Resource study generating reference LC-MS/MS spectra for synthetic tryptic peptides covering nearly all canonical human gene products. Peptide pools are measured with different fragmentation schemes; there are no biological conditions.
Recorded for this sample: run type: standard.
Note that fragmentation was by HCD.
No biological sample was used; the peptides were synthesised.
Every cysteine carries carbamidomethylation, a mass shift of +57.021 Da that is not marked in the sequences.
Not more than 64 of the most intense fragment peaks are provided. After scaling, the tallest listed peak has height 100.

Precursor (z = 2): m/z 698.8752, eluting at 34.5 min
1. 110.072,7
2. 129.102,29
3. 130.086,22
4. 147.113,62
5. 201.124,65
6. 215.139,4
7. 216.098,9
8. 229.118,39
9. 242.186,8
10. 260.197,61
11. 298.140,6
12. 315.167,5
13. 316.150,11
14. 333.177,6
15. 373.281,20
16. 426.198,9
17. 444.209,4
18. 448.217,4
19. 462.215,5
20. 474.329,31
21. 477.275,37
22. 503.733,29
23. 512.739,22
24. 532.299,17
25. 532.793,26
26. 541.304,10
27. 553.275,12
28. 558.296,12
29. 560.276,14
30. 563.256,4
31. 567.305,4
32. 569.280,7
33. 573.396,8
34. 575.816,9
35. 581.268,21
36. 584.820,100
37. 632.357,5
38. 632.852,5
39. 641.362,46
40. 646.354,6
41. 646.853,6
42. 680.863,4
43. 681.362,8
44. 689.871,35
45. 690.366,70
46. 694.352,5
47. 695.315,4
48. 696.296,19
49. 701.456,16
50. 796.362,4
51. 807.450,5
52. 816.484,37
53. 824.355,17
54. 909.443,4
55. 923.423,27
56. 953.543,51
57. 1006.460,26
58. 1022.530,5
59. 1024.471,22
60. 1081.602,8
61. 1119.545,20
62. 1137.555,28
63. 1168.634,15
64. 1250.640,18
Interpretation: DLSQHDQVTLLK
Est. probability: 99%
Chemical formula: C60H101N17O21
Calculated mass: 1395.7358 Da
Error: +0.0 ppm
Matched intensity: 94%
Cleavages seen: 11 of 11
Measured neutral mass: 1395.736 Da
Peak assignments:
H immonium	110.072
y1-H2O	129.102
y1-NH3	130.086
y1	147.113
a2	201.124
int TL	215.139
int SQ	216.098
b2	229.118
y2-H2O	242.186
y2	260.197
b3-H2O	298.140
b3	316.150
y3	373.281
b4-H2O	426.198
b4	444.209
b8++	462.215
y4	474.329
y8++	477.275
b9-H2O++	503.733
b9++	512.739
y9-H2O++	532.299
y9-NH3++	532.793
y9++	541.304
a5	553.275
b10-H2O++	560.276
b5-H2O	563.256
b10++	569.280
y5	573.396
y10-H2O++	575.816
b5	581.268
y10++	584.820
y11-H2O++	632.357
y11-NH3++	632.852
y11++	641.362
precursor-H2O++	689.871
precursor-NH3++	690.366
b6	696.296
y6	701.456
a7	796.362
y7	816.484
b7	824.355
b8	923.423
y8	953.543
b9-H2O	1006.460
b9	1024.471
y9	1081.602
b10-H2O	1119.545
b10	1137.555
y10	1168.634
b11	1250.640